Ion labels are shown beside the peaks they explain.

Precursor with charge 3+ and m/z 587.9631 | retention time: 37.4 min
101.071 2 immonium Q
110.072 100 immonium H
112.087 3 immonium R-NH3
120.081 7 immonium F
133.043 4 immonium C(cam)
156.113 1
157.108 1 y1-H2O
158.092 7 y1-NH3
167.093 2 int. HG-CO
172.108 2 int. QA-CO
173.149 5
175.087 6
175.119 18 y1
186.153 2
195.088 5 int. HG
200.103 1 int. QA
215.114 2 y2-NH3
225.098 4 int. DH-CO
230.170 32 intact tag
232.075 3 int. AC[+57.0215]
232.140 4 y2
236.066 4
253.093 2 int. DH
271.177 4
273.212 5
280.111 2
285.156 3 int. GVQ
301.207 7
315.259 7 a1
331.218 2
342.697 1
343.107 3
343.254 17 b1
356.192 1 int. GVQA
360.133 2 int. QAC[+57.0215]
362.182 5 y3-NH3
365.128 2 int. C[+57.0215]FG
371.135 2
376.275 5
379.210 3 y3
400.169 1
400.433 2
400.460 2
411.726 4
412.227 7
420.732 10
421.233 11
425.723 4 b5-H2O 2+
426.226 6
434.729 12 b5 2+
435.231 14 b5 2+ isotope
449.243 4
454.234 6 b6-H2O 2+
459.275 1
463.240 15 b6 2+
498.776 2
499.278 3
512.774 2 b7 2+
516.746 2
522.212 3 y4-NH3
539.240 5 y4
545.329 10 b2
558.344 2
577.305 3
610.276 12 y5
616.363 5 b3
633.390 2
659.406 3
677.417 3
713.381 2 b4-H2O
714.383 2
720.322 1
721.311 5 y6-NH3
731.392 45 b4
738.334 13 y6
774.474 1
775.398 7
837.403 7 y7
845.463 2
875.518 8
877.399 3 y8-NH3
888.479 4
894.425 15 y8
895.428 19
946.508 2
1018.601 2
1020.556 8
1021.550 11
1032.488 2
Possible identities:
1. [+229.1629]-LW[+15.9949]ADHGVQAC[+57.0215]FGR (prob. 0.90)
Elemental formula: C75[13C]4H117N22[15N]O21S
Share of listed intensity explained: 69%
Cleavages seen: 12 of 12
Organism: Rattus norvegicus
Measured neutral mass: 1760.867 Da
Residues the ladder does not order: none

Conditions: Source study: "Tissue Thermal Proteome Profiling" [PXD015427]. The material is from Rattus norvegicus. Protease used: trypsin. Run on Q Exactive, fragmented with HCD.